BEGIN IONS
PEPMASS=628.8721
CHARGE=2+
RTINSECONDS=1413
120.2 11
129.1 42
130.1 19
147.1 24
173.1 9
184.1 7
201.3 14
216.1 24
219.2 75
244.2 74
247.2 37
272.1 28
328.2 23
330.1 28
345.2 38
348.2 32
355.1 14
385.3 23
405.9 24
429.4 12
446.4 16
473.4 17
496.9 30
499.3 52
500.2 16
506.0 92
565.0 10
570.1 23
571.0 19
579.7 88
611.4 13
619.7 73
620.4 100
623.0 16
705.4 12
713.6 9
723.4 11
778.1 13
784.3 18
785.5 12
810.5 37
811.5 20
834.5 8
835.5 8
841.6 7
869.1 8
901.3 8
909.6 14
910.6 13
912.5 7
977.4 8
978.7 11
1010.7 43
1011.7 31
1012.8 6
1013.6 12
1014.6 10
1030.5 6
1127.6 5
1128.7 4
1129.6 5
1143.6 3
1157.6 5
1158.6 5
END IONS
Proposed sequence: VFTVSHIKTPK
Conf.: confident, 99%
Other candidates: -
Mods: none; Theoretical neutral mass: 1255.7289 Da; Mass error: +0.6 ppm; Protein: Synaptic vesicle glycoprotein 2B (Sv2b, Q8BG39); Location: 334-344; Measured neutral mass: 1255.730 Da; Order not fixed by the main ion series: H6-I7
Assignments:
147.1 y1 +K
244.2 y2 +P
345.2 y3 +T
473.4 y4 +K
723.4 y6 +HI
810.5 y7 +S
405.9 y7^2
909.6 y8 +V
1010.7 y9 +T
506.0 y9^2
1157.6 y10 +F
579.7 y10^2
247.2 b2 +VF
348.2 b3 +T
912.5 b8
1013.6 b9 +T
129.1 y1-18
328.2 y3-17
705.4 y6-18
330.1 b3-18
429.4 b4-18
219.2 a2
619.7 p-18^2
120.2 imm. F
811.5 y7+i
1011.7 y9+i

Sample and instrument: The biological material was derived from Mus musculus. Sample conditions: strain: Swiss; material: brain synaptic membrane fraction; time: postnatal day 15; extract: immunoprecipitation, on-bead tryptic digest. Protease for the digest: trypsin. Measured on Orbitrap Fusion Lumos (HCD). Fragment masses are of low resolution, good to about 0.5 m/z.